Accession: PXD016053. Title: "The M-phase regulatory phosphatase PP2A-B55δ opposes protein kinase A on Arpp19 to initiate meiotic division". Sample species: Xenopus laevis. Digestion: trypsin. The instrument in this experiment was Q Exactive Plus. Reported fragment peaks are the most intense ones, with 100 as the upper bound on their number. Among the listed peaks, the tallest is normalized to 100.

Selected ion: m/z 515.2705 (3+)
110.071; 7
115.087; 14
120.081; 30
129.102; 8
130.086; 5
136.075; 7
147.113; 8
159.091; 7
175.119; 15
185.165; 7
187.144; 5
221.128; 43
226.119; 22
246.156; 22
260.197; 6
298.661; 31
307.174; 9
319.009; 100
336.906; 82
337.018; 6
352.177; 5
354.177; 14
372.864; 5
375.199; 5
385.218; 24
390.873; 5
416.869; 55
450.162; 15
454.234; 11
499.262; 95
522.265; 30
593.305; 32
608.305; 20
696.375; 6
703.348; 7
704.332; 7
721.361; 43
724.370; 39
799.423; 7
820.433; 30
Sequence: RLDNPQVQAFEAR
Posterior probability: 99%
Formula: C66H106N22O21
Theoretical neutral mass: 1542.7903 Da
Bonds covered: 10 of 12
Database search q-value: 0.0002
Fragment ions: immonium F 120.081 | y(1) 175.119 | int PQ 226.119 | y(2) 246.156 | b(5)^2 298.661 | y(6)-18^2 352.177 | b(6)-17^2 354.177 | y(3) 375.199 | b(3) 385.218 | b(4) 499.262 | y(4) 522.265 | y(5) 593.305 | a(6) 696.375 | y(6)-18 703.348 | y(6)-17 704.332 | y(6) 721.361 | b(6) 724.370 | y(7) 820.433